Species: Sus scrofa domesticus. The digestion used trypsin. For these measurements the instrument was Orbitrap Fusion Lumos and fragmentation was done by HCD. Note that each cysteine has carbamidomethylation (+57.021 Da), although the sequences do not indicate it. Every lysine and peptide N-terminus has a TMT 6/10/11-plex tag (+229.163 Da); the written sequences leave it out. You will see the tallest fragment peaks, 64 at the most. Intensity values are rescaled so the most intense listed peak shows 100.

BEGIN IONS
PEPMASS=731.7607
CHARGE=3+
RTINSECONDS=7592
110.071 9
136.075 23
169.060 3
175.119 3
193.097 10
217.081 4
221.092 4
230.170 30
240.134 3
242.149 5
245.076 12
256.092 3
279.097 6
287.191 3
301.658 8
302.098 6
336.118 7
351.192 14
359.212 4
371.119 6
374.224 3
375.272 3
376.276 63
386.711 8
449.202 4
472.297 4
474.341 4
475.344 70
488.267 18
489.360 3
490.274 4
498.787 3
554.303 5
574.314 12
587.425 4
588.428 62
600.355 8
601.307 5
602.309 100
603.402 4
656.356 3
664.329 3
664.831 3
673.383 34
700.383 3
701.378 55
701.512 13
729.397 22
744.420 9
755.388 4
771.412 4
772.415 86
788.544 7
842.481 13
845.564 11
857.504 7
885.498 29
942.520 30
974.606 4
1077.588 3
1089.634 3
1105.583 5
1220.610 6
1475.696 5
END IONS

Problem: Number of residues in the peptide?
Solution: The peptide has 14 residues.

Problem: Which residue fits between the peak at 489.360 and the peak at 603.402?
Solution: The distance between the peaks is 114.042, which fits the residue mass of asparagine (N), 114.043.

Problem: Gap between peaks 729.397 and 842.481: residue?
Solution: A residue mass of 113.084, that of leucine or isoleucine (L/I), matches the observed gap of 113.084.

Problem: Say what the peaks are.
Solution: 376.276 is y1 +K, 489.360 is y2 +I, 603.402 is y3 +N, 359.212 is b1 +E, 472.297 is b2 +L, 600.355 is b3 +Q, 729.397 is b4 +E, 842.481 is b5 +I, 490.274 is b6 2+ +H, 554.303 is b7 2+ +Q, 110.071 is imm H, 230.170 is whole tag

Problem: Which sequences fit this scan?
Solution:
* ELQEIHQLELQNIK: high